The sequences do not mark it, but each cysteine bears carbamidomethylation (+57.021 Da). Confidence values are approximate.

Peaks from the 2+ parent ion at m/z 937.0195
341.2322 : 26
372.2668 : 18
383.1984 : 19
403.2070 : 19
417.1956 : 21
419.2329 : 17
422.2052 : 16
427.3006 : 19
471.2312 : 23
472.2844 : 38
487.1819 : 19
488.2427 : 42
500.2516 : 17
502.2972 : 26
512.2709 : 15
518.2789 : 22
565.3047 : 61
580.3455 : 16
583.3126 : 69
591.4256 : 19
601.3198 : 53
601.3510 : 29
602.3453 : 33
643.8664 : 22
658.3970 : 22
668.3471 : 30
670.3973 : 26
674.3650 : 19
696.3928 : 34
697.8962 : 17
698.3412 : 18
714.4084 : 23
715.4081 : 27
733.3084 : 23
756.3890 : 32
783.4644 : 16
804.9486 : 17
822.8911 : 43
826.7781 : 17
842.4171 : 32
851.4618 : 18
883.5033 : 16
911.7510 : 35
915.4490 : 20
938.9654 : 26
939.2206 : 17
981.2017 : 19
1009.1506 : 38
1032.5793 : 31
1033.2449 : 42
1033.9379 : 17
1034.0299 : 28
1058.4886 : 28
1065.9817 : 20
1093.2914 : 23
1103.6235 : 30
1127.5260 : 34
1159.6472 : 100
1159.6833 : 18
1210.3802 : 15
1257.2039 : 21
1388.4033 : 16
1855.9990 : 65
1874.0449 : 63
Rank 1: LSESLALPIYQSVPDLK
How sure: likely, 70%
Also possible: something unlisted [unlikely, 30%]
Observed mass: 1872.024 Da
Assigned peaks:
341.2322 : 26 = n/a
372.2668 : 18 = n/a
383.1984 : 19 = n/a
403.2070 : 19 = n/a
417.1956 : 21 = b4
419.2329 : 17 = n/a
422.2052 : 16 = n/a
427.3006 : 19 = n/a
471.2312 : 23 = n/a
472.2844 : 38 = y4
487.1819 : 19 = n/a
488.2427 : 42 = n/a
500.2516 : 17 = n/a
502.2972 : 26 = n/a
512.2709 : 15 = b5-H2O
518.2789 : 22 = n/a
565.3047 : 61 = n/a
580.3455 : 16 = n/a
583.3126 : 69 = b6-H2O
591.4256 : 19 = n/a
601.3198 : 53 = b6
601.3510 : 29 = n/a
602.3453 : 33 = n/a
643.8664 : 22 = n/a
658.3970 : 22 = n/a
668.3471 : 30 = n/a
670.3973 : 26 = n/a
674.3650 : 19 = n/a
696.3928 : 34 = b7-H2O
697.8962 : 17 = n/a
698.3412 : 18 = n/a
714.4084 : 23 = b7
715.4081 : 27 = n/a
733.3084 : 23 = n/a
756.3890 : 32 = n/a
783.4644 : 16 = n/a
804.9486 : 17 = n/a
822.8911 : 43 = n/a
826.7781 : 17 = n/a
842.4171 : 32 = n/a
851.4618 : 18 = n/a
883.5033 : 16 = n/a
911.7510 : 35 = n/a
915.4490 : 20 = n/a
938.9654 : 26 = n/a
939.2206 : 17 = n/a
981.2017 : 19 = n/a
1009.1506 : 38 = n/a
1032.5793 : 31 = n/a
1033.2449 : 42 = n/a
1033.9379 : 17 = n/a
1034.0299 : 28 = n/a
1058.4886 : 28 = n/a
1065.9817 : 20 = n/a
1093.2914 : 23 = n/a
1103.6235 : 30 = n/a
1127.5260 : 34 = n/a
1159.6472 : 100 = y10
1159.6833 : 18 = n/a
1210.3802 : 15 = n/a
1257.2039 : 21 = n/a
1388.4033 : 16 = n/a
1855.9990 : 65 = n/a
1874.0449 : 63 = n/a

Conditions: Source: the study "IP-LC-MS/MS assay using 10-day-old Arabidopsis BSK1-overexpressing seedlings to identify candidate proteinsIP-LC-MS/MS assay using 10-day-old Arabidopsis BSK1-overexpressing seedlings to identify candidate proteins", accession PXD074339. Sample: Arabidopsis thaliana. Recorded for this sample: material: seedlings; time: 10 days; extract: anti-GFP immunoprecipitation. Proteolysis: trypsin. Instrument: timsTOF Pro (fragmentation by CID).